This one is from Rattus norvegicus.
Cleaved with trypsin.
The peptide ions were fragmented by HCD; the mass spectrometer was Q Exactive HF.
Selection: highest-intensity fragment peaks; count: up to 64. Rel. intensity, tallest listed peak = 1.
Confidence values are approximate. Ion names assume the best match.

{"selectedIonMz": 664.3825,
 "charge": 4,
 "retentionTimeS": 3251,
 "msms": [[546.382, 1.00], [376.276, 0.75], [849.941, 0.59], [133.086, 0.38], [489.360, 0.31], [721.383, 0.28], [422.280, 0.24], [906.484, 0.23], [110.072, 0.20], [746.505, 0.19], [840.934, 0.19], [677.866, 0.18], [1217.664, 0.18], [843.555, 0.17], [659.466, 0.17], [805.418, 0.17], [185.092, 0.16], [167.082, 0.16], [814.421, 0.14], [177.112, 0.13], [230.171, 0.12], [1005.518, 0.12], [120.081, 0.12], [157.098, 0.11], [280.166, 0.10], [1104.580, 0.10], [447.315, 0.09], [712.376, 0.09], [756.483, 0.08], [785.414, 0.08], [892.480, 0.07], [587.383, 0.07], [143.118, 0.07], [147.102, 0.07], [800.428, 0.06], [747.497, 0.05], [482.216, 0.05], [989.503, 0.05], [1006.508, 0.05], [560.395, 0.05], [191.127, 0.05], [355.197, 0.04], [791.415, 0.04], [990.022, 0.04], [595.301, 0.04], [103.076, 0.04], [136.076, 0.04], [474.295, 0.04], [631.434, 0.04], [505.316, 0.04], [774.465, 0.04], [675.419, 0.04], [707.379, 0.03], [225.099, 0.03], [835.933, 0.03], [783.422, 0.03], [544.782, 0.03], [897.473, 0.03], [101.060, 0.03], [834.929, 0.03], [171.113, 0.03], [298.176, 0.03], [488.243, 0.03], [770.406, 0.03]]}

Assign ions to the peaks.
376.28 y1; 489.36 y2; 546.38 y3; 659.47 y4; 746.51 y5; 843.56 y6; 422.28 y6++; 474.30 b2; 587.38 b3; 1005.52 b7; 1104.58 b8; 1217.66 b9; 677.87 b10++; 721.38 b11++; 814.42 b12++; 849.94 b13++; 906.48 b14++; 712.38 b11-H2O++; 805.42 b12-H2O++; 840.93 b13-H2O++; 897.47 b14-H2O++; 143.12 LG-CO internal; 157.10 PS-CO internal; 167.08 PS-H2O internal; 171.11 LG internal; 185.09 PS internal; 225.10 HS internal; 280.17 IPS-H2O internal; 298.18 IPS internal; 355.20 PSLG internal; 482.22 HSWA internal; 110.07 Imm-H; 230.17 cleaved tag

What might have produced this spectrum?
* [+229.1629]-MLISSEDVLHSWAIPSLGLK[+229.1629]	99%

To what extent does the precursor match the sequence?
The calculated m/z comes out at 664.3802, for an error of +3.4 ppm.

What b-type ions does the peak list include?
b2, b3, b7, b8, b9, b10, b11, b12, b13 and b14.

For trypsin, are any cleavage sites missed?
Missed cleavages: none.

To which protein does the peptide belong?
Cytochrome c oxidase subunit 2 (Mt-co2, Q5UAJ6), residues 152 to 171.